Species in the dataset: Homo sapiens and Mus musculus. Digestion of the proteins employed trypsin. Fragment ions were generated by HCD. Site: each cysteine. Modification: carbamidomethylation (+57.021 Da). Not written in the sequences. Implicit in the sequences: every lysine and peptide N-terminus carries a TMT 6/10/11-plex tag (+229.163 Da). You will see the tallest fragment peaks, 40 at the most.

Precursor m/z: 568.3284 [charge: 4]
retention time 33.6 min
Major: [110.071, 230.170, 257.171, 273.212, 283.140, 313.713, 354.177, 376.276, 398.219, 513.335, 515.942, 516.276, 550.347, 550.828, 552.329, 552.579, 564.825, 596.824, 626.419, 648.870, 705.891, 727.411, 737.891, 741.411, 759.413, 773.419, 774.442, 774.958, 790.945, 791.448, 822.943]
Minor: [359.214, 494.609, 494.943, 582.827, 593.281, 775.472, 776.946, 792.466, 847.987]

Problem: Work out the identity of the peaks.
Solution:
* 376.28 = y1
* 513.34 = y2
* 257.17 = y2(2+)
* 626.42 = y3
* 313.71 = y3(2+)
* 359.21 = b1
* 593.28 = b3
* 596.82 = b7(2+)
* 737.89 = b10(2+)
* 822.94 = b12(2+)
* 552.33 = p-CH4SO(4+)
* 283.14 = int. PAN
* 354.18 = int. PANA
* 110.07 = immonium H
* 230.17 = cleaved tag
* 552.58 = p-CH4SO(4+)+i

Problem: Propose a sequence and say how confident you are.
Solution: ESM(+15.99)AGNKPANAVLHK 0.99

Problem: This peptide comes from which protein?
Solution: Chromodomain-helicase-DNA-binding protein 4 (CHD4, Q14839, Homo sapiens), residues 1838 to 1852; the same sequence is also encoded elsewhere (other genes: 1).

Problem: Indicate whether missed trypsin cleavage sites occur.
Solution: It has none.

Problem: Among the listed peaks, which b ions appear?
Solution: b1, b3, b7, b10 and b12.

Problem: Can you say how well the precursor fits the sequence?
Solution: The theoretical value, m/z 568.3278, yields a relative error of +1.0 ppm.